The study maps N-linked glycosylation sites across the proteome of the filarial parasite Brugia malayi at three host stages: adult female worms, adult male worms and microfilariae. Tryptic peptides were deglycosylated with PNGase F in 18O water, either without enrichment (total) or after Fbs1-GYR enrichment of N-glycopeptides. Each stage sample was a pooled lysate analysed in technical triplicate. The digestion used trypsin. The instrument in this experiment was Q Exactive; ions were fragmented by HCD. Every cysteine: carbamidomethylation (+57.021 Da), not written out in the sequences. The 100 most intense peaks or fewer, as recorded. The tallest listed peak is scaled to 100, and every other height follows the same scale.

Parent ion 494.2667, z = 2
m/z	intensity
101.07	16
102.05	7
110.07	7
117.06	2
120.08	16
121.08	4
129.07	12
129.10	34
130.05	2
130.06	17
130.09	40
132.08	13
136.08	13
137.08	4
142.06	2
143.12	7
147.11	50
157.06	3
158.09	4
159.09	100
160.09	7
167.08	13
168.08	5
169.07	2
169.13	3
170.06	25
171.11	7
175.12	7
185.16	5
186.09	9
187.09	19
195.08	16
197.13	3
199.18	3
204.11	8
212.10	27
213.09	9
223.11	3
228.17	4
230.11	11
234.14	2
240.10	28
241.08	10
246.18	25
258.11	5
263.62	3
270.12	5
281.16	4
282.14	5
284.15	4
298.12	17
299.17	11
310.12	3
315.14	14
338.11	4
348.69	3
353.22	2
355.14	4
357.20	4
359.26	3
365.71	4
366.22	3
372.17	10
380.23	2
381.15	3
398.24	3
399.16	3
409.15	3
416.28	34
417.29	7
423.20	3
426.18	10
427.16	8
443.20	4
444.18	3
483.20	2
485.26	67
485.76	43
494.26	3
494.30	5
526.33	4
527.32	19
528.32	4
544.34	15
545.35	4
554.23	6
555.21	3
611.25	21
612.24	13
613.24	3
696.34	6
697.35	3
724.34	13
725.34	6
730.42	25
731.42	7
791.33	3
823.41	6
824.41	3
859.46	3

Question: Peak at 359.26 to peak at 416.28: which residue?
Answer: They sit 57.02 apart, and that matches glycine (G) (residue mass 57.02).

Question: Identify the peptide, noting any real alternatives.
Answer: QEWQGLVK 0.99

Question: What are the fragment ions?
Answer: 147.11 (y1+); 246.18 (y2+); 359.26 (y3+); 416.28 (y4+); 544.34 (y5+); 730.42 (y6+); 365.71 (y6++); 859.46 (y7+); 258.11 (b2+); 444.18 (b3+); 129.10 (y1-H2O+); 130.09 (y1-NH3+); 228.17 (y2-H2O+); 527.32 (y5-NH3+); 357.20 (y6-NH3++); 240.10 (b2-H2O+); 241.08 (b2-NH3+); 426.18 (b3-H2O+); 427.16 (b3-NH3+); 554.23 (b4-H2O+); 555.21 (b4-NH3+); 611.25 (b5-H2O+); 612.24 (b5-NH3+); 724.34 (b6-H2O+); 823.41 (b7-H2O+); 101.07 (a1+); 230.11 (a2+); 485.26 (precursor-H2O++); 494.26 (precursor++); 143.12 (internal GL-CO); 158.09 (internal QG-CO); 171.11 (internal GL); 186.09 (internal QG); 299.17 (internal QGL); 315.14 (internal WQ); 372.17 (internal WQG); 398.24 (internal QGLV); 102.05 (imm E); 159.09 (imm W); 160.09 (imm W M+1); 366.22 (y6++ M+1); 417.29 (y4+ M+1); 485.76 (precursor-H2O++ M+1); 528.32 (y5-NH3+ M+1); 545.35 (y5+ M+1); 613.24 (b5-NH3+ M+1); 725.34 (b6-H2O+ M+1); 731.42 (y6+ M+1); 824.41 (b7-H2O+ M+1)

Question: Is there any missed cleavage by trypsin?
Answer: There are none.

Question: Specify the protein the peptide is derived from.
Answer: ATP-dependent 6-phosphofructokinase (bma-pfk-1.1.1, A0A0H5S305), residues 197 to 204; number of other genes with the same peptide: 1.